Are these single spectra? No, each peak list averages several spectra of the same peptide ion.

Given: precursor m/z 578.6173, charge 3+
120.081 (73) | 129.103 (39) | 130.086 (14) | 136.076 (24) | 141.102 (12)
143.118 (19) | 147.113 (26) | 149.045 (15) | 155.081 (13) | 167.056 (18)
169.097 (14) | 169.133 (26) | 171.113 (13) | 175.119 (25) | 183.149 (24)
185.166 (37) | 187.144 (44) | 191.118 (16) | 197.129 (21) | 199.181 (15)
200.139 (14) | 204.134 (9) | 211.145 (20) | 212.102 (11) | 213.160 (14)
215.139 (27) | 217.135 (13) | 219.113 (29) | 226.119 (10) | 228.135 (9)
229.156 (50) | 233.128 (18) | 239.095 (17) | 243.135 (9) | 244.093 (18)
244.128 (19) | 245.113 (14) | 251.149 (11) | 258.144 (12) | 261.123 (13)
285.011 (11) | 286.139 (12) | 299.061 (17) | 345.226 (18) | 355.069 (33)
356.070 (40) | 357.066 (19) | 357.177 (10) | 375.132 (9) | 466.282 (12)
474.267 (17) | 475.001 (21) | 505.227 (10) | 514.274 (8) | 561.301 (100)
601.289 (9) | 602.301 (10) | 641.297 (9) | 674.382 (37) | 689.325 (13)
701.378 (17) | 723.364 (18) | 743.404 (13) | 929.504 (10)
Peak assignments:
- 175.12: y1 +R
- 345.23: y3 +AV
- 474.27: y4 +E
- 561.30: y5 +S
- 674.38: y6 +L
- 213.16: b2 +VL
- 641.30: b6-NH3
- 185.17: a2
First choice: VLNEMAADDTLSEAVR (prob. 0.90)
Modified residues: none | Formula: C71H120N20O28S | Theoretical neutral mass: 1732.8302 Da | Residues the ladder does not order: V1-L2, N3-T10, A14-V15

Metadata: The sample was taken from Escherichia coli. Note that fragmentation was by HCD.